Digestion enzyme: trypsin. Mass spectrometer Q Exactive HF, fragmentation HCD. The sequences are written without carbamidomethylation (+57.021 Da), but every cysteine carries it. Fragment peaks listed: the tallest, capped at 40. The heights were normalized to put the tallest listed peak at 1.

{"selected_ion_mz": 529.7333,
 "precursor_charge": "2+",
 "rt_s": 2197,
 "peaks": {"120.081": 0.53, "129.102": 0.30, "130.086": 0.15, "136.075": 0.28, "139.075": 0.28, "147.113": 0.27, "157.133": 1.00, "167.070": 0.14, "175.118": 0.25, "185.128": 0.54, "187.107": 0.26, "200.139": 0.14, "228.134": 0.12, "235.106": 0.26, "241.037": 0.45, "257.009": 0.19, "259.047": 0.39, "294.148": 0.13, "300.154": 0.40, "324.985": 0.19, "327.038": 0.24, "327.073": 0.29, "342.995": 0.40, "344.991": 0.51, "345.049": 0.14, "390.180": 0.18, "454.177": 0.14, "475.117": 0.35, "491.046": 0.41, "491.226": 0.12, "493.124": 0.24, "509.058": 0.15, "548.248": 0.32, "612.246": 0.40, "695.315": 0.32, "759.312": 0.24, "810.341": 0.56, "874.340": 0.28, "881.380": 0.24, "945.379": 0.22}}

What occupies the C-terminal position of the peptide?
K, that is, lysine.

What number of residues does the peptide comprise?
Its length is 9 residues.

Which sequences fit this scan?
LADFGTCM(+15.99)K
Confidence in the match: near certain, 99%
Other contenders: none

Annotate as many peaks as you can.
immonium F at 120.081; y1-H2O at 129.102; y1-NH3 at 130.086; y1 at 147.113; a2 at 157.133; b2 at 185.128; y2 at 294.148; b3 at 300.154; y3-CH4SO at 390.180; y3 at 454.177; y4-CH4SO at 491.226; y5-CH4SO at 548.248; y5 at 612.246; y6-CH4SO at 695.315; y6 at 759.312; y7-CH4SO at 810.341; y7 at 874.340; y8-CH4SO at 881.380; y8 at 945.379

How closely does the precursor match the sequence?
With a calculated m/z of 529.7359, the error comes to -4.9 ppm.